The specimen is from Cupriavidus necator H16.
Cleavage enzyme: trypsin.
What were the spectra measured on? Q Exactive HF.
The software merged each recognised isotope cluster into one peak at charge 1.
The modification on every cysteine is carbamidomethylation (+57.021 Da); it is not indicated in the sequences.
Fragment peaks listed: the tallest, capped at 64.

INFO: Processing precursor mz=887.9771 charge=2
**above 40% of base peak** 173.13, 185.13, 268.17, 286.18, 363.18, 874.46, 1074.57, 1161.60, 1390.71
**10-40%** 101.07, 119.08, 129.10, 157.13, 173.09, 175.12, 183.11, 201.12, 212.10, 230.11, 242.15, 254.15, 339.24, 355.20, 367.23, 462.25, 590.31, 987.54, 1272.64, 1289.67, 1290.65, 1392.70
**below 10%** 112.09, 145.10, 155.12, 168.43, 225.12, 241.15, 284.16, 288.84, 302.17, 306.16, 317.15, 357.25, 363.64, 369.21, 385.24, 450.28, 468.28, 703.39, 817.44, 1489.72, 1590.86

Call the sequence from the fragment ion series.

The neutral mass calculated from the precursor m/z 887.9771 and charge 2+ is 1773.940 Da.

For the y series, read from the C-terminus and start from water plus a proton (19.018):
y1 175.12: +156.10 = R
y2 306.16: +131.04 = M
y3 363.18: +57.02 = G
y4 462.25: +99.07 = V
y5 590.31: +128.06 = Q
y6 703.39: +113.08 = L/I
y7 817.44: +114.05 = N
y8 874.46: +57.02 = G
y9 987.54: +113.08 = L/I
y10 1074.57: +87.03 = S
y11 1161.60: +87.03 = S
y12 1289.67: +128.07 = Q
y13 1390.71: +101.04 = T
MH+ exceeds the last y ion by 384.24, corresponding to a stretch of undetermined residues

The b ions, taken from the N-terminus, build up from a proton (1.007):
b2 185.13: +184.12 = a mass that would fit A + L/I
b3 286.18: +101.05 = T
b4 385.24: +99.06 = V

These singly charged ions give only part of the sequence: {184.12}TVTQSSLGNLQVGMR. Mass does not tell L from I, so L stands for either.

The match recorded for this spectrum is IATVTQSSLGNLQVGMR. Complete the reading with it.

IA accounts for the 184.12 gap (calc. 184.121).
Calculated mass 1773.941 Da; observed 1773.940 Da.

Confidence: firm
Fragment ions: 101.07 = imm Q, 112.09 = imm R-NH3, 145.10 = int(AT-CO), 157.13 = a2, 173.09 = int(AT), 173.13 = int(TV-CO), 175.12 = y1, 183.11 = int(TV-H2O), 185.13 = b2, 201.12 = int(TV), 212.10 = int(TQ-H2O), 230.11 = int(TQ), 242.15 = int(LQ), 268.17 = b3-H2O, 284.16 = int(TVT-H2O), 286.18 = b3, 302.17 = int(TVT), 306.16 = y2, 317.15 = int(TQS), 357.25 = a4, 363.18 = y3, 367.23 = b4-H2O, 385.24 = b4, 462.25 = y4, 468.28 = b5-H2O, 590.31 = y5, 703.39 = y6, 817.44 = y7, 874.46 = y8, 987.54 = y9, 1074.57 = y10, 1161.60 = y11, 1272.64 = y12-NH3, 1289.67 = y12, 1390.71 = y13